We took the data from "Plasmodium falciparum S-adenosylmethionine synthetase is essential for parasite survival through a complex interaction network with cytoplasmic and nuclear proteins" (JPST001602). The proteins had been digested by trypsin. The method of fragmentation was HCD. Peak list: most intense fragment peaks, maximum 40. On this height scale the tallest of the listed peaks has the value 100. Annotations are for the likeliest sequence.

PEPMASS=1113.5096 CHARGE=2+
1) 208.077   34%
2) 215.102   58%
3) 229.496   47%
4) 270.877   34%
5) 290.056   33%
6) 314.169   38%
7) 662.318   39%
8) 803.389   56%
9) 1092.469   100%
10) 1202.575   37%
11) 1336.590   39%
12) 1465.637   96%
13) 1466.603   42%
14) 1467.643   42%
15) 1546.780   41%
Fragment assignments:
| m/z | ion |
|---|---|
| 803.39 | y5 |
| 1092.47 | y7 |
| 1336.59 | y9 |
| 1465.64 | y10 |
| 215.10 | b2 |
| 314.17 | b3 |
| 662.32 | b6 |
Candidate: DVVSNFVEMLC(+57.02)EGK(+226.08)MNK, probability 35%
Observed mass: 2225.005 Da